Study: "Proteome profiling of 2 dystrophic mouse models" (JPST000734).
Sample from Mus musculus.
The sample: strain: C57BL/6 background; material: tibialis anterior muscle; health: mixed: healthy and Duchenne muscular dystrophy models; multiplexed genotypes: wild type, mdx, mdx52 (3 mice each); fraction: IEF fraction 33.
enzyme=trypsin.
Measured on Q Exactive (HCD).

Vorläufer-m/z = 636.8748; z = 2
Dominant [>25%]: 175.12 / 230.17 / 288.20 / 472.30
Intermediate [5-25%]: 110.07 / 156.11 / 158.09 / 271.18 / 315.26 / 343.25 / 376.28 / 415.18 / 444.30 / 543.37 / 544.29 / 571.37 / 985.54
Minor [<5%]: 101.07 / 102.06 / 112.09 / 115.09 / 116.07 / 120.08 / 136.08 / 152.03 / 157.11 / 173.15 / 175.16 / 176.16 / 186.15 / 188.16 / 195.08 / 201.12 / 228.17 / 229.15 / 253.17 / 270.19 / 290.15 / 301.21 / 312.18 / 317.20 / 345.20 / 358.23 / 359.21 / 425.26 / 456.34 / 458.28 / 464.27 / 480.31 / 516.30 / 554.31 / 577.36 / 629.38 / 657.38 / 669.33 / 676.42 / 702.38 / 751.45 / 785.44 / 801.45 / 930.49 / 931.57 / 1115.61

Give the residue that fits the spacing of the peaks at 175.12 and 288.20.
The spacing comes out at 113.08. That corresponds to leucine or isoleucine (L/I), residue mass 113.08.

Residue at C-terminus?
R (arginine).

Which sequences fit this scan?
#1 (+229.16)-LEVPTTDLR (prob. 0.95)

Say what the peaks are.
[(175.12, "y1 +R"), (288.20, "y2 +L"), (702.38, "y6"), (801.45, "y7 +V"), (930.49, "y8 +E"), (343.25, "b1 +(+229.16)-L"), (472.30, "b2 +E"), (571.37, "b3 +V"), (985.54, "b7"), (157.11, "y1-H2O"), (158.09, "y1-NH3"), (270.19, "y2-H2O"), (271.18, "y2-NH3"), (751.45, "b5-H2O"), (315.26, "a1"), (444.30, "a2"), (543.37, "a3"), (415.18, "internal-PTTD"), (102.06, "imm E"), (112.09, "imm R-NH3"), (230.17, "whole tag")]

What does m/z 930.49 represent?
The identity of the m/z 930.49 peak is y8: the last 8 residues (EVPTTDLR), charge 1+.

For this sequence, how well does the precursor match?
The error is +4.9 ppm relative to the theoretical m/z of 636.8717.

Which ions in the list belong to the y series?
y1, y2, y6, y7 and y8.

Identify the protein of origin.
3222402P14Rik protein (Ppp2r3a, B2RXC8), residues 486 to 494.